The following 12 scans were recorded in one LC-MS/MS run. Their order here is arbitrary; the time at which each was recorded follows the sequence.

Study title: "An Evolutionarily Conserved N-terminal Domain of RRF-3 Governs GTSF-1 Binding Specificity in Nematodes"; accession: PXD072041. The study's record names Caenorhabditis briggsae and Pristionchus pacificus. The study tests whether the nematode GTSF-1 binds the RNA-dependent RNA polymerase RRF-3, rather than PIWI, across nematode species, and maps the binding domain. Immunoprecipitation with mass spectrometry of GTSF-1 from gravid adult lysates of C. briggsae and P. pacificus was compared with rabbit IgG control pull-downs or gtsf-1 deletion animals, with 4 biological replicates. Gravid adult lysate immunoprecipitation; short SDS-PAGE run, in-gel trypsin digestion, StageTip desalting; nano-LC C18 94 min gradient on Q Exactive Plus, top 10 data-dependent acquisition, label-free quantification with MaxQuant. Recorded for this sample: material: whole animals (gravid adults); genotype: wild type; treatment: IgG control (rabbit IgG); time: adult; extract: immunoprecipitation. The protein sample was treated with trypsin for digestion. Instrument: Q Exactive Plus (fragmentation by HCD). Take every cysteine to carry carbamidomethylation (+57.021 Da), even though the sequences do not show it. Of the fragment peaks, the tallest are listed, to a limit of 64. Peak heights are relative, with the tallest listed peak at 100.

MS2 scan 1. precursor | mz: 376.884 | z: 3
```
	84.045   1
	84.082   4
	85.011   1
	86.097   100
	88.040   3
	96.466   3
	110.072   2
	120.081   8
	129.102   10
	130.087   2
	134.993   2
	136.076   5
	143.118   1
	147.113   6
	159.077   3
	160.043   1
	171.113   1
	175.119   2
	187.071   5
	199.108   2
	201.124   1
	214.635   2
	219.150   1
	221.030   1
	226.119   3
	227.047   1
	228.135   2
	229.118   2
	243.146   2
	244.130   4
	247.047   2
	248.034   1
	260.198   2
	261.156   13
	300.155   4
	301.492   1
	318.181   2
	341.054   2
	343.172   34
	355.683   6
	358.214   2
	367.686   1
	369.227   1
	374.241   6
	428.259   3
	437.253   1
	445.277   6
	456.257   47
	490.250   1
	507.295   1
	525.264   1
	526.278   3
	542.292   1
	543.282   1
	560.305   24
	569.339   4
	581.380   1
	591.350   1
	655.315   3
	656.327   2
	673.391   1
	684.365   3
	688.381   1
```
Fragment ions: [(86.097, "imm L/I"), (456.257, "b4"), (343.172, "b3"), (560.305, "y5"), (261.156, "y2"), (129.102, "y1-H2O"), (374.241, "y3"), (147.113, "y1"), (445.277, "y4"), (187.071, "AD internal"), (84.082, "imm K-NH3"), (244.130, "y2-NH3"), (300.155, "ADI internal"), (569.339, "b5"), (88.040, "imm D"), (159.077, "AD-CO internal"), (684.365, "b6"), (428.259, "a4"), (130.087, "y1-NH3"), (229.118, "DI internal"), (243.146, "y2-H2O"), (228.135, "LN internal"), (673.391, "y6"), (542.292, "y5-H2O"), (201.124, "DI-CO internal"), (543.282, "y5-NH3")]
Possible peptides:
  RADIIDALNK: 99%
Eluted at 56.3 min

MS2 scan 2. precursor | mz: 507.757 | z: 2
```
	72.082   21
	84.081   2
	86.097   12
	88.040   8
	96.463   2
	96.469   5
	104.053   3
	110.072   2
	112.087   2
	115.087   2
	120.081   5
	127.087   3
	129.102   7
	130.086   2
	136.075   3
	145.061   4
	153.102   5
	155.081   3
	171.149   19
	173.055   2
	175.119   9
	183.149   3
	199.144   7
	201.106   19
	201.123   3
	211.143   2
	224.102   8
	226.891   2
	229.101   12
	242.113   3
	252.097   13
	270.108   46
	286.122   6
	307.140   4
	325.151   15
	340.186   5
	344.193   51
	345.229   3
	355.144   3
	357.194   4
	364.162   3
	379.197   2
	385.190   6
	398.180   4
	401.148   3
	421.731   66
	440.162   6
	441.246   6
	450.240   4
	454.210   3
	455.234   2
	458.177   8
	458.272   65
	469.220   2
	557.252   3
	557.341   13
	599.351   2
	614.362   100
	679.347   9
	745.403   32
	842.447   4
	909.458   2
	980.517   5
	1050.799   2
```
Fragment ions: [(614.362, "y6"), (421.731, "y8++"), (458.272, "y4"), (270.108, "b3"), (745.403, "y7"), (72.082, "imm V"), (201.106, "PM-CO internal"), (252.097, "b3-H2O"), (557.341, "y5"), (86.097, "imm L/I"), (229.101, "PM internal"), (175.119, "y1"), (88.040, "a1"), (441.246, "y4-NH3"), (385.190, "PMGV internal"), (440.162, "b5-H2O"), (286.122, "GPM internal"), (842.447, "y8"), (145.061, "a2"), (450.240, "y9++"), (104.053, "imm M"), (155.081, "GP internal"), (401.148, "b4"), (127.087, "GP-CO internal"), (242.113, "a3"), (173.055, "b2"), (112.087, "imm R-NH3")]
Possible peptides:
  DGPMGVP[Oxidation]GIR: 90%
Eluted at 59.2 min

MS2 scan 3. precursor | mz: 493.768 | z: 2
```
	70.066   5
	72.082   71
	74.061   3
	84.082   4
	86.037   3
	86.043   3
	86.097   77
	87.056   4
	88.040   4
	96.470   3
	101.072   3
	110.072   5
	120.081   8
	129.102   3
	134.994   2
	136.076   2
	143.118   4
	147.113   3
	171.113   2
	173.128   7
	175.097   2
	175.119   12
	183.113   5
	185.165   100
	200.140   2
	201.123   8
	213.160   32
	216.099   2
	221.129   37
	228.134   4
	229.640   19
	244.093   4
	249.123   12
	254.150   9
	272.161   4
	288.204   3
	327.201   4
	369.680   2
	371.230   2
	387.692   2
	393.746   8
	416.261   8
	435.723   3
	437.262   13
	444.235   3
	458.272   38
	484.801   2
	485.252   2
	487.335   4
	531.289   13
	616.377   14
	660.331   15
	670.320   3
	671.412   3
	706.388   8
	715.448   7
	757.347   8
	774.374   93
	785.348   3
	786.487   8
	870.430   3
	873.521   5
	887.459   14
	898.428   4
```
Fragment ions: [(185.165, "a2"), (774.374, "y6"), (86.097, "imm L/I"), (72.082, "imm V"), (213.160, "b2"), (660.331, "y5"), (887.459, "y7"), (531.289, "y4"), (175.119, "y1"), (416.261, "y3"), (757.347, "y6-NH3"), (228.134, "LN internal"), (87.056, "imm N"), (88.040, "imm D"), (244.093, "NE internal"), (327.201, "b3"), (870.430, "y7-NH3"), (101.072, "imm Q"), (288.204, "y2"), (444.235, "y7++"), (435.723, "y7-NH3++"), (387.692, "y6++"), (485.252, "p-NH3++"), (216.099, "NE-CO internal"), (200.140, "LN-CO internal")]
Possible peptides:
  VLNEDQLR: 99%
Eluted at 40.2 min

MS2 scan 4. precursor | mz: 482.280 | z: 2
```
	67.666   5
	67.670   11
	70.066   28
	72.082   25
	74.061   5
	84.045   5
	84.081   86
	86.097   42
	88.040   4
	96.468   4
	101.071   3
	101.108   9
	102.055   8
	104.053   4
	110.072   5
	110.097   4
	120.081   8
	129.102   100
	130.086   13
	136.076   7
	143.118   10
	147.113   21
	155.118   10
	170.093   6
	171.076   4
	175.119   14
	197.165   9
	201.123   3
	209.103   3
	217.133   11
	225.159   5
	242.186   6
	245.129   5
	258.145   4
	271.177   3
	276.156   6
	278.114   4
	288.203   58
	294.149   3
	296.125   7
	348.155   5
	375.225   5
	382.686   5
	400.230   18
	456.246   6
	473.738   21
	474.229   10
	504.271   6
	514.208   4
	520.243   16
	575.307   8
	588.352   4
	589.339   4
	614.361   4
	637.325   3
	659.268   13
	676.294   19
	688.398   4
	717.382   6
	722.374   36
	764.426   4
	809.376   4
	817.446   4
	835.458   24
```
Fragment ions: [(129.102, "y1-H2O"), (84.081, "imm K-NH3"), (86.097, "imm L/I"), (722.374, "y6"), (72.082, "imm V"), (835.458, "y7"), (147.113, "y1"), (130.086, "y1-NH3"), (101.108, "a1"), (120.081, "imm F"), (575.307, "y5"), (102.055, "imm E"), (276.156, "y2"), (504.271, "y4"), (242.186, "b2"), (348.155, "FAE internal"), (225.159, "b2-NH3"), (375.225, "y3"), (84.045, "imm E-H2O"), (258.145, "y2-H2O"), (688.398, "b6"), (589.339, "b5"), (817.446, "b7")]
Possible peptides:
  KLFAEVEK: 99%
Eluted at 39.1 min

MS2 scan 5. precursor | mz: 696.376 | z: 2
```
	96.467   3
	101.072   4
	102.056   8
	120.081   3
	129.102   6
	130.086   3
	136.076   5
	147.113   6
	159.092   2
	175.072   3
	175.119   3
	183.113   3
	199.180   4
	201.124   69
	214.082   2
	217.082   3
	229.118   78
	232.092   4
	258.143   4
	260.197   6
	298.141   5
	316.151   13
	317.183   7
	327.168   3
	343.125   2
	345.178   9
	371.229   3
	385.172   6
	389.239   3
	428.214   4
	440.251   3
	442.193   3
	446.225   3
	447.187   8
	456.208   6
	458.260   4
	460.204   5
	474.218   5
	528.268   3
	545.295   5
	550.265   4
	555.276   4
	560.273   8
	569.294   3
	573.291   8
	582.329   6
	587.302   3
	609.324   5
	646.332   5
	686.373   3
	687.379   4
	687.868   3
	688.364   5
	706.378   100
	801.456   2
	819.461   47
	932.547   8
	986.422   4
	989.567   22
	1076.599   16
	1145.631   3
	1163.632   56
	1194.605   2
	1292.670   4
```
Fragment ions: [(706.378, "y6"), (229.118, "b2"), (201.124, "a2"), (1163.632, "y11"), (819.461, "y7"), (989.567, "y9"), (1076.599, "y10"), (316.151, "b3"), (345.178, "y6-NH3++"), (932.547, "y8"), (102.056, "imm E"), (573.291, "b6"), (447.187, "PGYE internal"), (560.273, "PGYEL internal"), (147.113, "y1"), (129.102, "y1-H2O"), (385.172, "b4-H2O"), (260.197, "y2"), (688.364, "y6-H2O"), (545.295, "a6"), (609.324, "y5"), (460.204, "b5"), (136.076, "imm Y"), (298.141, "b3-H2O"), (458.260, "y8-NH3++"), (555.276, "b6-H2O"), (258.143, "SGI internal"), (1292.670, "y12"), (232.092, "SSG internal"), (686.373, "b7"), (389.239, "y3"), (442.193, "b5-H2O"), (371.229, "y3-H2O"), (217.082, "ES internal"), (687.868, "p-NH3++"), (175.072, "SS internal"), (130.086, "y1-NH3"), (1145.631, "y11-H2O"), (801.456, "y7-H2O"), (214.082, "SSG-H2O internal")]
Possible peptides:
  VESSGILPGYELK: 99%
Eluted at 76.6 min

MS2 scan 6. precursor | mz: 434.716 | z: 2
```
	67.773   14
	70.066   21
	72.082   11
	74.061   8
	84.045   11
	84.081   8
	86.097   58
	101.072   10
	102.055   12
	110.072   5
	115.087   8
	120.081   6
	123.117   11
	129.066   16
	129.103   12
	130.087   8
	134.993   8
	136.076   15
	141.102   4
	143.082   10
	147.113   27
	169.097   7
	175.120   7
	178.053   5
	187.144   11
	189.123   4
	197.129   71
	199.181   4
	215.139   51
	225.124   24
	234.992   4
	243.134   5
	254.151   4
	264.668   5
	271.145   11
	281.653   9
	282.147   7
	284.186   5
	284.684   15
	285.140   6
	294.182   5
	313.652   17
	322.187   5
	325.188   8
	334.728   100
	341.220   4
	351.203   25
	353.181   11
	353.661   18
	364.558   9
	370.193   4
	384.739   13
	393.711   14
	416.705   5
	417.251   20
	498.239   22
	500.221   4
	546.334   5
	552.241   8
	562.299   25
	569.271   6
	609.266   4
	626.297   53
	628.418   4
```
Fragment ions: [(86.097, "imm L/I"), (626.297, "y6"), (215.139, "a2"), (147.113, "y1"), (562.299, "y6-CH4SO"), (351.203, "y3"), (225.124, "b2-H2O"), (498.239, "y4"), (313.652, "y6++"), (129.103, "y1-H2O"), (102.055, "a1"), (84.045, "imm E-H2O"), (353.181, "b4-H2O"), (281.653, "y6-CH4SO++"), (84.081, "imm K-NH3"), (130.087, "y1-NH3"), (282.147, "b3-H2O"), (569.271, "y5"), (285.140, "y5++"), (120.081, "imm F"), (243.134, "b2"), (294.182, "y2"), (370.193, "y7++"), (609.266, "y6-NH3"), (500.221, "b5-H2O")]
Possible peptides:
  ELGAM[Oxidation]GFK: 99%
Eluted at 41.4 min

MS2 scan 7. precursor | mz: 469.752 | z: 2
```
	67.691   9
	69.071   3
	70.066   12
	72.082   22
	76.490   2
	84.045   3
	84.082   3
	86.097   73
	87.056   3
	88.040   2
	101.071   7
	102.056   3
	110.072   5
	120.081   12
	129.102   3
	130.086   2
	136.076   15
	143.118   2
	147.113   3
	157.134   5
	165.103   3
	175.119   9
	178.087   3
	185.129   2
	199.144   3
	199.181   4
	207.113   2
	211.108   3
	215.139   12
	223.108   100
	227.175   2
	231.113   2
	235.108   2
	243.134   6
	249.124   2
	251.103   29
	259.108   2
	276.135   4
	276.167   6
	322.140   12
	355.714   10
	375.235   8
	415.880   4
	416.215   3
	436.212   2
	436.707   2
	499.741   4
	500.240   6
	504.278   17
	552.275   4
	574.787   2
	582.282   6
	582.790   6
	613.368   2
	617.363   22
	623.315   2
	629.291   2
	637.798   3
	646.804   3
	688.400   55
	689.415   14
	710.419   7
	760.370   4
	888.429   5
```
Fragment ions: [(223.108, "a2"), (86.097, "imm L/I"), (688.400, "y6"), (251.103, "b2"), (617.363, "y5"), (504.278, "y4"), (136.076, "imm Y"), (215.139, "LE-CO internal"), (322.140, "b3"), (175.119, "y1"), (375.235, "y3"), (243.134, "LE internal"), (157.134, "AL-CO internal"), (84.045, "imm E-H2O"), (102.056, "imm E"), (185.129, "AL internal"), (235.108, "YA internal"), (207.113, "YA-CO internal")]
Possible peptides:
  SYALESIR: 98%
Eluted at 55.5 min

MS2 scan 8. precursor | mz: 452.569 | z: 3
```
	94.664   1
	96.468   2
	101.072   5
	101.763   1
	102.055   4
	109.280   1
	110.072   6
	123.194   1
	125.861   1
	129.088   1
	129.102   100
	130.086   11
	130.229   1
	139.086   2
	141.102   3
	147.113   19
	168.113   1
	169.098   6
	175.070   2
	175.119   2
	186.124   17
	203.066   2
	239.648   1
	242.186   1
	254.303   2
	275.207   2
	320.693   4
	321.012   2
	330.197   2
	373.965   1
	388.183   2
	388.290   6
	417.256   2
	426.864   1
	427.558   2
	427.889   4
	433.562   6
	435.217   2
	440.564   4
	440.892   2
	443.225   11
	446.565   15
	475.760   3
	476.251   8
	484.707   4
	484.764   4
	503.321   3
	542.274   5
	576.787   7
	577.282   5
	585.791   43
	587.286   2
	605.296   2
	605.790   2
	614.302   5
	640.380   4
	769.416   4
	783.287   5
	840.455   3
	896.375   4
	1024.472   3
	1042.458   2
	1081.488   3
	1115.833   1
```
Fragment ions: [(129.102, "y1-H2O"), (585.791, "y10++"), (147.113, "y1"), (186.124, "b2"), (446.565, "p-H2O+++"), (130.086, "y1-NH3"), (476.251, "y8-NH3++"), (576.787, "y10-H2O++"), (433.562, "y11+++"), (388.290, "y3"), (110.072, "imm H"), (169.098, "b2-NH3"), (577.282, "y10-NH3++"), (542.274, "y9++"), (101.072, "imm Q"), (640.380, "y5"), (102.055, "imm E"), (320.693, "y5++"), (484.707, "b9++"), (484.764, "y8++"), (769.416, "y6"), (840.455, "y7"), (475.760, "y8-H2O++"), (503.321, "y4"), (1081.488, "b10"), (203.066, "SD internal"), (605.296, "b11++"), (587.286, "b6"), (275.207, "y2"), (175.070, "SD-CO internal"), (388.183, "b4"), (242.186, "LK internal"), (168.113, "b2-H2O")]
Possible peptides:
  GKSDQAEHDLKK: 99%
Eluted at 11.3 min

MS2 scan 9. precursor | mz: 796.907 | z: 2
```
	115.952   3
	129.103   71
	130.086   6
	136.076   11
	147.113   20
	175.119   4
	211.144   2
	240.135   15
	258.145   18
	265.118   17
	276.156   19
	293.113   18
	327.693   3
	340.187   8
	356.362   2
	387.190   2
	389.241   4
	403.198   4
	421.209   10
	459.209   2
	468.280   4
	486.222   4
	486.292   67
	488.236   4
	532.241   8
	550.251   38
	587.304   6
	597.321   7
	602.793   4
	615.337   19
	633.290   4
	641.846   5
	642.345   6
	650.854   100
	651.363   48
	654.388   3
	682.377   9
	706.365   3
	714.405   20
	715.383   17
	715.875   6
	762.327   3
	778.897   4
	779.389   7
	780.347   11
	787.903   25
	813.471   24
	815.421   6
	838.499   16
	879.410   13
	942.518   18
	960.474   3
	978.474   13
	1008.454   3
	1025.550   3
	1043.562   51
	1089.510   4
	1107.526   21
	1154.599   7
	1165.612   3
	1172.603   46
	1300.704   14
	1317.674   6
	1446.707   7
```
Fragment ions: [(650.854, "y11++"), (129.103, "y1-H2O"), (486.292, "y4"), (1043.562, "y9"), (1172.603, "y10"), (550.251, "b4"), (787.903, "p-H2O++"), (813.471, "y7"), (1107.526, "b9"), (147.113, "y1"), (714.405, "y6"), (615.337, "y5"), (276.156, "y2"), (293.113, "b2"), (942.518, "y8"), (258.145, "y2-H2O"), (715.383, "y12++"), (265.118, "a2"), (1300.704, "y11"), (978.474, "b8"), (879.410, "b7"), (136.076, "imm Y"), (780.347, "b6"), (421.209, "b3"), (532.241, "b4-H2O"), (340.187, "EPI internal"), (1154.599, "y10-H2O"), (597.321, "y5-H2O"), (1446.707, "b12"), (130.086, "y1-NH3"), (642.345, "y11-NH3++"), (1317.674, "b11"), (641.846, "y11-H2O++"), (602.793, "b10++"), (468.280, "y4-H2O"), (488.236, "EKET internal"), (389.241, "y3"), (633.290, "b5-H2O"), (1089.510, "b9-H2O"), (403.198, "b3-H2O"), (706.365, "y12-H2O++"), (762.327, "b6-H2O"), (1025.550, "y9-H2O"), (960.474, "b8-H2O"), (459.209, "ETEV internal"), (387.190, "EKE internal"), (211.144, "PI internal")]
Possible peptides:
  YEKETEVVEPIEK: 99%
Eluted at 45.4 min

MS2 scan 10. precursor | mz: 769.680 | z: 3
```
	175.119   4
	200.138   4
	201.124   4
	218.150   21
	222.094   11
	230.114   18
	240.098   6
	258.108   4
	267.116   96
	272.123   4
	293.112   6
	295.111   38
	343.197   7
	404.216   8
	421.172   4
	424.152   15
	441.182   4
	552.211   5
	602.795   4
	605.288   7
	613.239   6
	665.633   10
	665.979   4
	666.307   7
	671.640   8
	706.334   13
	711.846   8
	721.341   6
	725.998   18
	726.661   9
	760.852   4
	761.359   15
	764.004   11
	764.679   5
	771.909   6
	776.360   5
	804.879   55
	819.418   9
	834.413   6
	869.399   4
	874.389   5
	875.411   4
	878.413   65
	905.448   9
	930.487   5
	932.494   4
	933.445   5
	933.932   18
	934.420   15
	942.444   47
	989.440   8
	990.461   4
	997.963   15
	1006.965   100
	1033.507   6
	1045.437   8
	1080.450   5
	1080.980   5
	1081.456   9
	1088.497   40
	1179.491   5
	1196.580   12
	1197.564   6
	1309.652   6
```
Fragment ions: [(1006.965, "y17++"), (267.116, "a2"), (878.413, "y15++"), (804.879, "y14++"), (942.444, "y16++"), (1088.497, "y18++"), (295.111, "b2"), (218.150, "y2"), (725.998, "y18+++"), (933.932, "y16-NH3++"), (230.114, "EQ-CO internal"), (424.152, "b3"), (997.963, "y17-H2O++"), (764.004, "p-NH3+++"), (1045.437, "b17++"), (711.846, "y12++"), (404.216, "y4"), (671.640, "y17+++"), (293.112, "YE internal"), (240.098, "EQ-H2O internal"), (776.360, "y13++"), (933.445, "y16-H2O++"), (552.211, "b4"), (869.399, "y15-H2O++"), (421.172, "YEQ internal"), (258.108, "EQ internal"), (200.138, "y2-H2O"), (201.124, "y2-NH3"), (602.795, "y10++")]
Possible peptides:
  MYEQFGEAFRKEEEEGEAK: 99%
Eluted at 67.1 min

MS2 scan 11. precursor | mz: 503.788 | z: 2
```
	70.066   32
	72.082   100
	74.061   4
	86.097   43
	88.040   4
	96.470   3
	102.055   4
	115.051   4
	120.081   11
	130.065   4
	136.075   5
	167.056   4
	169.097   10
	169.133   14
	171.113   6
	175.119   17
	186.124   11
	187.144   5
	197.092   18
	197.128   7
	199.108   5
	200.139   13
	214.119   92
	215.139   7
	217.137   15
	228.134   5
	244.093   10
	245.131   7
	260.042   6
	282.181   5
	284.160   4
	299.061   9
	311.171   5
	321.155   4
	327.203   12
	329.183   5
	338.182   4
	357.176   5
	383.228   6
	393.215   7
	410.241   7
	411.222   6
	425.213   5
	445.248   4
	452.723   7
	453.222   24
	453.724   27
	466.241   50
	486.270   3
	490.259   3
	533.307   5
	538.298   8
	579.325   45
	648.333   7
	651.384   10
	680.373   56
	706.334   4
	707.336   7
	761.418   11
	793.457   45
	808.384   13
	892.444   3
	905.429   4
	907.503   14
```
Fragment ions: [(72.082, "imm V"), (214.119, "b2"), (680.373, "y6"), (466.241, "y4"), (793.457, "y7"), (579.325, "y5"), (86.097, "imm L/I"), (197.092, "b2-NH3"), (175.119, "y1"), (907.503, "y8"), (200.139, "NL-CO internal"), (327.203, "b3"), (186.124, "a2"), (651.384, "b7-H2O"), (197.128, "LT-H2O internal"), (215.139, "LT internal"), (410.241, "b4-H2O"), (411.222, "b4-NH3"), (171.113, "IG internal"), (228.134, "NL internal"), (311.171, "NLT-H2O internal"), (329.183, "NLT internal"), (187.144, "LT-CO internal"), (136.075, "imm Y"), (338.182, "y2"), (321.155, "y2-NH3"), (74.061, "imm T"), (445.248, "y8-H2O++")]
Possible peptides:
  VNLTIGAYR: 99%
Eluted at 64.8 min

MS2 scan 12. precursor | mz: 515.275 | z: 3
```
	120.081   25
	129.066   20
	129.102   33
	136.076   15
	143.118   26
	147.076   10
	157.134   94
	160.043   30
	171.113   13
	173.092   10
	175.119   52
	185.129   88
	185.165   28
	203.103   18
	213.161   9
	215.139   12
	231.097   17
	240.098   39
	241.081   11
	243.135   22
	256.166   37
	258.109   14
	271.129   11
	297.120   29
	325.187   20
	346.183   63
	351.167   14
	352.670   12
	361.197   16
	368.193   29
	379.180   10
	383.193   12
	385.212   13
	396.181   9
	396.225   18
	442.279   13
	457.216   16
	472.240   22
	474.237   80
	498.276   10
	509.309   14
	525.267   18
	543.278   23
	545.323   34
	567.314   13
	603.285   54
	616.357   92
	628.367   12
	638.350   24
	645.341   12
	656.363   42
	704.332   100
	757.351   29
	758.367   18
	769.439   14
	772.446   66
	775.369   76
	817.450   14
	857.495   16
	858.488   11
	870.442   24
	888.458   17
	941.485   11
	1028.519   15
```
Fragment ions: [(704.332, "y6"), (157.134, "a2"), (185.129, "b2"), (474.237, "y4"), (775.369, "y7"), (346.183, "y3"), (603.285, "y5"), (175.119, "y1"), (656.363, "b7"), (240.098, "EQ-H2O internal"), (256.166, "b3"), (638.350, "b7-H2O"), (870.442, "y8-H2O"), (243.135, "LE internal"), (203.103, "TE-CO internal"), (231.097, "TE internal"), (888.458, "y8"), (457.216, "y4-NH3"), (1028.519, "y10-H2O"), (769.439, "b8"), (258.109, "EQ internal"), (567.314, "b6-H2O"), (352.670, "y6++"), (215.139, "LE-CO internal"), (628.367, "a7"), (941.485, "y9-H2O"), (173.092, "AT internal"), (379.180, "y7-H2O++")]
Possible peptides:
  IAALESALATEQGNR: 99%
Eluted at 70.0 min